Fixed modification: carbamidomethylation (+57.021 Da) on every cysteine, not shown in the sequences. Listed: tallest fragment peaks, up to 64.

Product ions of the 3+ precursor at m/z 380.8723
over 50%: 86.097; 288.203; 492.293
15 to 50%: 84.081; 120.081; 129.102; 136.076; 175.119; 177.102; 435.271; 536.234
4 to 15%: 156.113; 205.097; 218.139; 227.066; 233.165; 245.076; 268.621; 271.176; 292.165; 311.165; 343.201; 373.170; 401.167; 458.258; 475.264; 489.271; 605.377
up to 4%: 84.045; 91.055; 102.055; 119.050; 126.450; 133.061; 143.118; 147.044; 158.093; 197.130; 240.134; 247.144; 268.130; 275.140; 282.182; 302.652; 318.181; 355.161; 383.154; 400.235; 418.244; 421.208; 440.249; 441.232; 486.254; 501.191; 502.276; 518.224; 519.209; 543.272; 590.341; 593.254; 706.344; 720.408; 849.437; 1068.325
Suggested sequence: YKEDLGFIR - 99%
PTMs: none
Calculated mass: 1139.5975 Da
Mass error: -2.1 ppm
Share of listed intensity explained: 84%
Species: Sordaria macrospora
Assignments:
* 84.045 = imm(E-H2O)
* 84.081 = imm(K-NH3)
* 86.097 = imm(L/I)
* 102.055 = imm(E)
* 120.081 = imm(F)
* 136.076 = imm(Y)
* 158.093 = y1-NH3
* 175.119 = y1
* 177.102 = int(GF-CO)
* 205.097 = int(GF)
* 218.139 = y3++
* 227.066 = int(ED-H2O)
* 245.076 = int(ED)
* 268.621 = b4++
* 271.176 = y2-NH3
* 275.140 = b2-NH3
* 288.203 = y2
* 292.165 = b2
* 318.181 = int(LGF)
* 355.161 = int(KED-H2O)
* 373.170 = int(KED)
* 418.244 = y3-NH3
* 421.208 = b3
* 435.271 = y3
* 475.264 = y4-NH3
* 486.254 = int(KEDL)
* 489.271 = y8++
* 492.293 = y4
* 518.224 = b4-H2O
* 519.209 = b4-NH3
* 536.234 = b4
* 605.377 = y5
* 706.344 = b6
* 720.408 = y6
* 849.437 = y7

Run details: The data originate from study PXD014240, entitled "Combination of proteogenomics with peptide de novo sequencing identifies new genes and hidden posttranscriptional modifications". Sample species: Sordaria macrospora. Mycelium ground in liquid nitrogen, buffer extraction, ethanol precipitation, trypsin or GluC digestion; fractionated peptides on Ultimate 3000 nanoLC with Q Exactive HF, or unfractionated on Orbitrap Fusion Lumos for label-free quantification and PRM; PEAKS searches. Experimental condition: strain: R19027 (wild type); genotype: wild type; genome: PRJNA391581; material: mycelium; time: 7 days; medium: BMM liquid medium; method: trypsin digestion, pH 8. enzyme=trypsin.